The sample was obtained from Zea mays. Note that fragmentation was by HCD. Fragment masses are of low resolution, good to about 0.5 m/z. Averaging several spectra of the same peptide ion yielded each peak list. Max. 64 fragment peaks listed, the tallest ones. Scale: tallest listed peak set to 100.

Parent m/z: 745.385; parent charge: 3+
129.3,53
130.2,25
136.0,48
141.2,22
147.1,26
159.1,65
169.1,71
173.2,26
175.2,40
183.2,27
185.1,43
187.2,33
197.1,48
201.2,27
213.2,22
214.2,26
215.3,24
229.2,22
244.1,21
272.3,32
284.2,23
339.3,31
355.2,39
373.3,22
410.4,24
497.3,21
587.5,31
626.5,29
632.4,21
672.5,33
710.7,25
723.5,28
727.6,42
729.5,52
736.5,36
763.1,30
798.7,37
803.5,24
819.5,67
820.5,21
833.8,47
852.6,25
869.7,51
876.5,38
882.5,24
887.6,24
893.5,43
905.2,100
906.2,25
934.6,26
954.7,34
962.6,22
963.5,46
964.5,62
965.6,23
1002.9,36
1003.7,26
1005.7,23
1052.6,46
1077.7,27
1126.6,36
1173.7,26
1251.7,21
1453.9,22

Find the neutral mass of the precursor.
2233.133 Da; that is (m/z − 1.00728) times 3.

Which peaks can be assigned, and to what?
y1 = 147.1, y6 = 723.5, y7 = 852.6, y9 = 1052.6, y11 = 1251.7, y13 = 1453.9, y13++ = 727.6, y14++ = 763.1, y15++ = 798.7, y16++ = 833.8, y17++ = 869.7, y18++ = 905.2, y19++ = 954.7, y20++ = 1002.9, b2 = 159.1, b6 = 497.3, b11 = 882.5, y11++ or b15-H2O++ = 626.5

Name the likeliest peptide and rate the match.
SAAPVAAAAATTAQSLEESFGRK (confidence 0.99)

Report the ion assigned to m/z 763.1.
The peak at m/z 763.1 comes from y14++, that is, the last 14 residues (ATTAQSLEESFGRK), charge 2+.

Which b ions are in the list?
b2, b6 and b11.

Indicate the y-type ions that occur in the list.
y1, y6, y7, y9, y11, y13, y14, y15, y16, y17, y18, y19 and y20.